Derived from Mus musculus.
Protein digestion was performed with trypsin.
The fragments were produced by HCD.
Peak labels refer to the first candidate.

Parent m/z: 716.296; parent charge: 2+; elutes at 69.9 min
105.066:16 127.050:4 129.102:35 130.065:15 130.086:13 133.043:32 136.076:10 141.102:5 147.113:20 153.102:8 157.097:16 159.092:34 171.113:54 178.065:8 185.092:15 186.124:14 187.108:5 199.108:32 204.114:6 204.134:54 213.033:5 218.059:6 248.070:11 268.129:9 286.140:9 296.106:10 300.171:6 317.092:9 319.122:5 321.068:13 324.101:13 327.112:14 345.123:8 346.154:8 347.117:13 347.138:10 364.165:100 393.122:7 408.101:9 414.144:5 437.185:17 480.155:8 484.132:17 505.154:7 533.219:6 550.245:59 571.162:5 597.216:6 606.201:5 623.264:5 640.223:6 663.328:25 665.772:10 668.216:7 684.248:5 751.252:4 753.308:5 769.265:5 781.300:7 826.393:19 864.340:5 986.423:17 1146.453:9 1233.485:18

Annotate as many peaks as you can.
147.113: y1 | 204.134: y2 | 364.165: y3 | 550.245: y4 | 663.328: y5 | 826.393: y6 | 986.423: y7 | 1146.453: y8 | 1233.485: y9 | 665.772: y10²⁺ | 199.108: b2 | 286.140: b3 | 606.201: b5 | 769.265: b6 | 129.102: y1-H2O | 130.086: y1-NH3 | 186.124: y2-H2O | 187.108: y2-NH3 | 346.154: y3-H2O | 347.138: y3-NH3 | 533.219: y4-NH3 | 268.129: b3-H2O | 751.252: b6-H2O | 864.340: b7-H2O | 171.113: a2 | 157.097: internal-PS-CO | 185.092: internal-PS | 218.059: internal-C[Carbamidomethyl]G | 248.070: internal-SC[Carbamidomethyl] | 296.106: internal-C[Carbamidomethyl]Y-CO | 300.171: internal-LW | 319.122: internal-WC[Carbamidomethyl]-CO | 321.068: internal-C[Carbamidomethyl]C[Carbamidomethyl] | 324.101: internal-C[Carbamidomethyl]Y | 327.112: internal-PSC[Carbamidomethyl]-H2O | 345.123: internal-PSC[Carbamidomethyl] | 347.117: internal-WC[Carbamidomethyl] | 408.101: internal-SC[Carbamidomethyl]C[Carbamidomethyl] | 437.185: internal-C[Carbamidomethyl]YL | 484.132: internal-C[Carbamidomethyl]C[Carbamidomethyl]Y | 505.154: internal-PSC[Carbamidomethyl]C[Carbamidomethyl] | 571.162: internal-SC[Carbamidomethyl]C[Carbamidomethyl]Y | 597.216: internal-C[Carbamidomethyl]C[Carbamidomethyl]YL | 623.264: internal-C[Carbamidomethyl]YLW | 668.216: internal-PSC[Carbamidomethyl]C[Carbamidomethyl]Y | 781.300: internal-PSC[Carbamidomethyl]C[Carbamidomethyl]YL | 133.043: C(cam) immonium | 136.076: Y immonium | 159.092: W immonium

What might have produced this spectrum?
1. TPSC[Carbamidomethyl]C[Carbamidomethyl]YLWC[Carbamidomethyl]GK [99%]

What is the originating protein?
Villin-1 (Vil1, Q62468), residues 550 to 560.

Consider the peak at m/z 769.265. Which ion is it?
m/z: 769.265 | Ion: b6 | Description: the first 6 residues (TPSCCY), charge 1+